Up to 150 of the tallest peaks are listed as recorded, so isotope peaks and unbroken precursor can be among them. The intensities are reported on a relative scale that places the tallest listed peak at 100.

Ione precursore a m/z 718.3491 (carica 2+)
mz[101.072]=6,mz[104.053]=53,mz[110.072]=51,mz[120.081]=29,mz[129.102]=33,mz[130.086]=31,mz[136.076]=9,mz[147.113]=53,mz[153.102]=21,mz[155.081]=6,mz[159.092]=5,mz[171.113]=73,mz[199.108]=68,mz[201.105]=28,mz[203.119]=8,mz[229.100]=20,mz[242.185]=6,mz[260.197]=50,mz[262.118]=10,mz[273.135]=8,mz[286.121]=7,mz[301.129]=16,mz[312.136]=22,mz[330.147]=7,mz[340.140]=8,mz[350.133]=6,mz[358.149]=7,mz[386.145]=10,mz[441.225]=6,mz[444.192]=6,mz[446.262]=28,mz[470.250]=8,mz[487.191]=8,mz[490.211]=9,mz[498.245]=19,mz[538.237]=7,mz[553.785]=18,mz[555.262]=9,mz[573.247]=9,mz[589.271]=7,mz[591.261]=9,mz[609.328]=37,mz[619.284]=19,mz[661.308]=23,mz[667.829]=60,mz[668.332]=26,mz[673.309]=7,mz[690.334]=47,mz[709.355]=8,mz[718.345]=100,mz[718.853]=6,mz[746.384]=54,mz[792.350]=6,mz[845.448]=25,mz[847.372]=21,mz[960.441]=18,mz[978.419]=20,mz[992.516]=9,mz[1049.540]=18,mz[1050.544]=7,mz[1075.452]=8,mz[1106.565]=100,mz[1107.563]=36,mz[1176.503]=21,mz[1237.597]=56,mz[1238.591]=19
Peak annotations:
147.11  y1
260.20  y2
446.26  y4
609.33  y5
746.38  y6
845.45  y7
992.52  y8
1049.54  y9
1106.57  y10
553.79  y10++
1237.60  y11
667.83  y12++
199.11  b2
330.15  b3
444.19  b5
591.26  b6
690.33  b7
1176.50  b11
129.10  y1-H2O
130.09  y1-NH3
242.19  y2-H2O
312.14  b3-H2O
573.25  b6-H2O
171.11  a2
709.36  precursor-H2O++
201.11  internal PM-CO
229.10  internal PM
262.12  internal GGF
273.14  internal HY-CO
286.12  internal PMG
301.13  internal HY
350.13  internal YGE
358.15  internal HYG
441.23  internal GFVH
487.19  internal HYGE
490.21  internal PMGGF
104.05  M immonium
110.07  H immonium
120.08  F immonium
136.08  Y immonium
668.33  y12++ iso1
1050.54  y9 iso1
1107.56  y10 iso1
1238.59  y11 iso1
Sequence: TPMGGFVHYGEIK
Assignment confidence: 0.90
Modifications: none | Monoisotopic mass: 1434.6966 Da | Precursor mass error: -9.0 ppm | Intensity explained: 78% | Bond coverage: 11 of 12 | Protein's organism: Saccharomyces cerevisiae | Neutral mass: 1434.684 Da | Termini: one end was not made by the enzyme | Residues the ladder does not order: G10-E11

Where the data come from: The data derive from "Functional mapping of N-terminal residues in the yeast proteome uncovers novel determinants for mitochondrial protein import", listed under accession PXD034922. Biological source: Saccharomyces cerevisiae. Experimental condition: strain: BY4741; material: cells; genotype: ARD1-protein A tagged; treatment: bait Ard1p (NatA); extract: IgG affinity purification of translating ribosomes (sel-TRAP). Cleavage enzyme: trypsin. Acquired on Q Exactive with HCD.